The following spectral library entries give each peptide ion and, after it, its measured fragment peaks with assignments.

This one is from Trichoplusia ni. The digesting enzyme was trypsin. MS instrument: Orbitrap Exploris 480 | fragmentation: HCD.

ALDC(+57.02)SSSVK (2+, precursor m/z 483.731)
(129.1031) 4 = y1-H2O
(130.0872) 4 = y1-NH3
(133.0438) 3 = imm(C(cam))
(133.0616) 4
(141.1032) 2
(147.0773) 2 = internal SS-CO
(147.1137) 10 = y1
(157.1346) 100 = a2
(169.0982) 1
(175.0726) 1 = internal SS
(183.1139) 1
(185.1296) 22 = b2
(201.1245) 3 = internal LD-CO
(228.1720) 1 = y2-H2O
(229.1194) 5 = internal LD
(244.0942) 2
(246.1824) 4 = y2
(248.0712) 3 = internal C(+57.02)S
(254.0787) 1
(272.0894) 4
(276.0663) 6 = internal DC(+57.02)
(300.1566) 4 = b3
(325.1529) 1 = y6-H2O 2+
(333.2152) 7 = y3
(334.1599) 2 = y6 2+
(335.1035) 1 = internal C(+57.02)SS
(343.1639) 2
(345.0891) 1 = internal DC(+57.02)S-H2O
(363.0988) 4 = internal DC(+57.02)S
(396.2097) 2
(404.1260) 3
(414.1101) 1
(419.2359) 1
(420.2473) 7 = y4
(432.1210) 4
(440.1802) 1
(448.2139) 3 = y8 2+
(489.2713) 1 = y5-H2O
(501.1424) 6
(503.1958) 1
(507.2799) 16 = y5
(519.1530) 7
(537.1646) 2
(600.2112) 2
(618.2217) 2
(649.3024) 2 = y6-H2O
(650.2906) 1 = y6-NH3
(667.3119) 26 = y6
(691.3317) 2
(764.3295) 6 = y7-H2O
(782.3397) 91 = y7
(895.4240) 6 = y8
Match probability: 99%

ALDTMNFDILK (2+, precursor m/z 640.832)
(120.0814) 2 = imm(F)
(129.1032) 8 = y1-H2O
(130.0872) 6 = y1-NH3
(136.0766) 3
(144.0669) 2
(147.1138) 14 = y1
(157.0983) 3
(157.1347) 100 = a2
(183.1503) 3
(185.1297) 31 = b2
(189.0884) 5 = internal DT-CO
(201.1248) 3 = internal LD-CO
(205.1017) 3 = internal TM-CO
(211.1452) 3
(217.0832) 9 = internal DT
(229.1196) 8 = internal LD
(233.0971) 2 = internal TM
(233.1297) 7
(245.0780) 2
(246.0924) 3 = internal MN
(260.1985) 9 = y2
(261.1249) 6
(262.1200) 6 = internal NF
(300.1572) 10 = b3
(330.1143) 3 = internal DTM-H2O
(330.1672) 2 = internal LDT
(347.1400) 2 = internal TMN
(348.1245) 2 = internal DTM
(373.2831) 8 = y3
(374.2097) 3
(376.1886) 2 = internal FDI
(377.1478) 9 = internal NFD
(383.1949) 2 = b4-H2O
(401.2048) 4 = b4
(462.1680) 4 = internal DTMN
(488.3109) 8 = y4
(490.2328) 4 = internal NFDI
(491.1635) 2
(508.1896) 6 = internal MNFD
(539.7711) 3 = y9-H2O 2+
(561.2900) 2
(584.8015) 7
(591.2254) 2
(609.2377) 7
(621.2750) 2
(635.3806) 9 = y5
(706.2475) 3
(707.2399) 3
(708.3622) 3
(724.2654) 8
(732.3976) 2 = y6-NH3
(749.4241) 21 = y6
(795.3930) 9
(819.3370) 3
(820.3286) 2
(837.3496) 3
(880.4651) 16 = y7
(908.4788) 10
(981.5139) 18 = y8
(1027.5223) 2
(1071.5436) 8
(1078.5289) 8 = y9-H2O
(1096.5414) 39 = y9
(1168.5978) 3
Match probability: 99%

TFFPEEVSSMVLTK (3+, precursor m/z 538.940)
(120.0816) 42 = imm(F)
(129.1031) 13 = y1-H2O
(130.0508) 8
(130.0871) 10 = y1-NH3
(143.0827) 4
(147.0776) 11 = internal SS-CO
(147.1138) 23 = y1
(159.1142) 4
(175.0730) 6 = internal SS
(183.1139) 6
(191.0864) 7 = internal SM-CO
(199.1088) 19 = internal PE-CO
(203.1225) 6 = internal MV-CO
(215.1396) 6 = internal LT
(217.1347) 6 = internal FP-CO
(219.0815) 8 = internal SM
(221.1297) 99 = a2
(227.1039) 51 = internal PE
(230.1514) 7 = y2-H2O
(231.1176) 7 = internal MV
(233.1301) 6
(241.0834) 7 = internal EE-H2O
(245.1295) 10 = internal FP
(248.1619) 48 = y2
(249.1248) 58 = b2
(259.0948) 5 = internal EE
(288.1030) 14 = internal SSM-H2O
(306.1136) 16 = internal SSM
(318.1504) 12 = internal SMV
(328.1524) 4
(338.1367) 6 = internal PEE-H2O
(356.1469) 82 = internal PEE
(361.2466) 40 = y3
(374.1743) 15 = internal FPE
(377.1878) 8
(396.1941) 18 = b3
(405.1829) 19 = internal VSSM
(420.1939) 7
(455.2158) 11 = internal PEEV
(457.1979) 6
(460.3160) 28 = y4
(493.2482) 6 = b4
(503.2163) 17 = internal FPEE
(518.2678) 6
(542.2510) 5 = internal PEEVS
(574.2933) 5
(574.8159) 5
(586.2573) 5
(591.3575) 28 = y5
(601.3138) 8 = y11-H2O 2+
(602.2877) 4
(604.2670) 7
(610.3195) 8 = y11 2+
(622.2911) 8 = b5
(678.3901) 45 = y6
(723.3391) 10 = a6
(729.4025) 5
(733.3270) 7 = b6-H2O
(747.4141) 10 = y7-H2O
(751.3347) 18 = b6
(765.4223) 100 = y7
(864.4886) 13 = y8
(993.5369) 7 = y9
(1122.5782) 4 = y10
Match probability: 99%